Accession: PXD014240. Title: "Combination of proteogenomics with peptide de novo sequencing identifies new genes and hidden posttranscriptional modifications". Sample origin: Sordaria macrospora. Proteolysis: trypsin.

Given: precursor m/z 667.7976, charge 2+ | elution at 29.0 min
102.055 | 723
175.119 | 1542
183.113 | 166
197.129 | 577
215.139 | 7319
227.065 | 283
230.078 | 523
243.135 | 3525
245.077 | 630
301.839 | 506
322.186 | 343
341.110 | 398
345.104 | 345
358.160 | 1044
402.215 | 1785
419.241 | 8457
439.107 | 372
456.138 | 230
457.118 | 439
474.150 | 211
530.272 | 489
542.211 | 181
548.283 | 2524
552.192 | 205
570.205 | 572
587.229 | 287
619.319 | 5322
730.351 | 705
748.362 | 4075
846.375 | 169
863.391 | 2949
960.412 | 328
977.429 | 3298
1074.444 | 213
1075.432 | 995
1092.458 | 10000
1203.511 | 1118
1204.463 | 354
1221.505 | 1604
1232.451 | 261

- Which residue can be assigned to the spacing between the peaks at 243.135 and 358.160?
  The observed gap, 115.025, agrees with the residue mass of aspartate (D), 115.027.

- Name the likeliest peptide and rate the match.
  1) LEDNDEAEPFR (99%)

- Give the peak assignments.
  y(1) +R = 175.119 | y(2) +F = 322.186 | y(3) +P = 419.241 | y(4) +E = 548.283 | y(5) +A = 619.319 | y(6) +E = 748.362 | y(7) +D = 863.391 | y(8) +N = 977.429 | y(9) +D = 1092.458 | y(10) +E = 1221.505 | b(2) +LE = 243.135 | b(3) +D = 358.160 | b(5) +ND = 587.229 | y(3)-NH3 = 402.215 | y(4)-H2O = 530.272 | y(6)-H2O = 730.351 | y(8)-NH3 = 960.412 | y(9)-H2O = 1074.444 | y(9)-NH3 = 1075.432 | y(10)-NH3 = 1204.463 | b(5)-NH3 = 570.205 | a(2) = 215.139 | internal ED-H2O = 227.065 | internal DN = 230.078 | internal ED = 245.077 | internal DND = 345.104 | internal EDND = 474.150 | immonium E = 102.055

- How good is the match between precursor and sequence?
  The m/z calculates to 667.7966, so the error is +1.5 ppm.

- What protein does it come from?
  Xaa-Pro aminopeptidase (SMACR_04549, A0A8S8ZHE1), residues 80 to 90.

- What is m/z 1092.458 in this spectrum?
  The peak at m/z 1092.458 is y(9): the last 9 residues (DNDEAEPFR), charge 1+.